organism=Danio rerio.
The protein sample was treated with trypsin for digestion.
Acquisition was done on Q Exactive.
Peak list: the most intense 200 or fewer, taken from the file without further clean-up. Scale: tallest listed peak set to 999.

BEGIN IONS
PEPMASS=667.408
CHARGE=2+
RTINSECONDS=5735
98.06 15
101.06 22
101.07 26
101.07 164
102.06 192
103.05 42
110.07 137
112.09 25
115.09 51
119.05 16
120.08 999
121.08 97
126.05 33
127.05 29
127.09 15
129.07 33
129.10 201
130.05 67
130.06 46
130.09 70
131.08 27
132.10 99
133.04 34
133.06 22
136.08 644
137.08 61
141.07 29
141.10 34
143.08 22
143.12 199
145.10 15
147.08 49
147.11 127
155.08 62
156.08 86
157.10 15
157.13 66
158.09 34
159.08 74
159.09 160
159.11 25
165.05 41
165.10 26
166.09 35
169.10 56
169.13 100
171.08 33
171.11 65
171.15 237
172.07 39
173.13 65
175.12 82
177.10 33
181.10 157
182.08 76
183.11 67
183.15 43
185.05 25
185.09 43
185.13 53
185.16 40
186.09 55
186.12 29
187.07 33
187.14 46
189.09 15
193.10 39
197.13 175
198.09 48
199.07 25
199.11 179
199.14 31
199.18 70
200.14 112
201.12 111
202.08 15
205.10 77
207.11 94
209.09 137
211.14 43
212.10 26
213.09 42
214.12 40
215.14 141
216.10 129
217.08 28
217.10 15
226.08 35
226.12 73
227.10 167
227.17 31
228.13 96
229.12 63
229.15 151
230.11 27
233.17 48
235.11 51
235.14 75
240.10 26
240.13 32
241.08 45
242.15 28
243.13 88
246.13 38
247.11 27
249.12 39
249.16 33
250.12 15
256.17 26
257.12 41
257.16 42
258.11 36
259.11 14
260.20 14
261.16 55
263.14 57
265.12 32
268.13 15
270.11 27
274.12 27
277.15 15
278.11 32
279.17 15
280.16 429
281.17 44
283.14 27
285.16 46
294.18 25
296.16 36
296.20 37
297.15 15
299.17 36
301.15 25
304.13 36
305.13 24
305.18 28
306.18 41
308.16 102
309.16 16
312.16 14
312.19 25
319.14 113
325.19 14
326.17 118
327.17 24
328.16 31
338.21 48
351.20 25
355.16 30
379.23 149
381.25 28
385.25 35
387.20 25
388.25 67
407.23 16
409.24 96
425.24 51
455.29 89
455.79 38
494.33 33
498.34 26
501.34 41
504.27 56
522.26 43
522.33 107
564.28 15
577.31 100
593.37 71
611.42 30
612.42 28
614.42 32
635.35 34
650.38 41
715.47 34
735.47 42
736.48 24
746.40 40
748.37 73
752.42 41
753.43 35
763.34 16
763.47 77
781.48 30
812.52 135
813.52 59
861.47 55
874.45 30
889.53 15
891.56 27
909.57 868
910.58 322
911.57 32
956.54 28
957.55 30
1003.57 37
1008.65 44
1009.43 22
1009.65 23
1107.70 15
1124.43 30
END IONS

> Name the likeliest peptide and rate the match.
EPVVPPTLIAGLK
Reliability: very strong, 99%

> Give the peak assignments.
  909.57 y9
  910.58 y9 M+1
  129.10 y1-18
  102.06 a1
  199.11 a2
  227.10 b2
  209.09 b2-18
  812.52 y8
  147.11 y1
  326.17 b3
  522.33 int(PPTLI)
  308.16 b3-18
  409.24 int(PPTL)
  455.29 y9^2+
  130.09 y1-17
  388.25 y4
  813.52 y8 M+1
  504.27 b5-18
  425.24 b4
  1008.65 y10
  501.34 y5
  455.79 y9^2+ M+1
  296.20 int(PVV)
  296.16 int(PPT)
  715.47 y7
  614.42 y6
  242.15 int(IAG)
  891.56 y9-18
  294.18 int(VPP)
  312.19 int(PTL)
  1009.65 y10 M+1
  407.23 b4-18
  309.16 b3-18 M+1
  1107.70 y11
  260.20 y2

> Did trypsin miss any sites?
No.

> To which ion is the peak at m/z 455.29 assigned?
At m/z 455.29: y9^2+, corresponding to the last 9 residues (PPTLIAGLK), charge 2+.